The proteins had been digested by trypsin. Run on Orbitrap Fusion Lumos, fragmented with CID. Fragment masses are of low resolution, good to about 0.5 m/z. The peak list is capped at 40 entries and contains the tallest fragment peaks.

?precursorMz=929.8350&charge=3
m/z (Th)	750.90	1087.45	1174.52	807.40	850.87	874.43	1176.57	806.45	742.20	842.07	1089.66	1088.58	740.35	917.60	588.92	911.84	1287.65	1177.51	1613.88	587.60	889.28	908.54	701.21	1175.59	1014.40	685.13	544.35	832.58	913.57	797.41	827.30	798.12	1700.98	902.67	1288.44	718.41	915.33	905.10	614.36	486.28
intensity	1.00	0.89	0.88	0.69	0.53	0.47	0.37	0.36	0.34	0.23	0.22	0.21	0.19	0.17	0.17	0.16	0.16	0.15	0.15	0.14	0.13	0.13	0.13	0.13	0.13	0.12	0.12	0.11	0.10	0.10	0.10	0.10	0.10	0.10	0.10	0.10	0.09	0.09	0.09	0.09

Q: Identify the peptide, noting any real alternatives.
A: (+229.16)-IFEVGVSQSPQVLSPTFGAQDPVR
Conf.: 0.99

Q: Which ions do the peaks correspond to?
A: 486.28 (y4); 614.36 (y5 +Q); 742.20 (y7 +GA); 889.28 (y8 +F); 1087.45 (y10 +PT); 544.35 (y10^2); 1174.52 (y11 +S); 1287.65 (y12 +L); 806.45 (y15^2 +PQV); 718.41 (b4); 874.43 (b6 +GV); 1089.66 (b8 +SQ); 1176.57 (b9 +S); 588.92 (b9^2); 750.90 (b12^2 +PQV); 1613.88 (b13 +L); 807.40 (b13^2); 1700.98 (b14 +S); 850.87 (b14^2); 797.41 (y15-18^2); 905.10 (y17-18^2); 842.07 (b14-18^2); 1014.40 (b17-18^2); 1088.58 (y10 isotope); 1175.59 (y11 isotope); 1177.51 (b9 isotope)

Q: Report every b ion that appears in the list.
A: b4, b6, b8, b9, b12, b13 and b14.

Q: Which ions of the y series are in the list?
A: y4, y5, y7, y8, y10, y11, y12 and y15.

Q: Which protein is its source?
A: Secernin-2 (Scrn2, Q8VCA8), residues 320 to 343.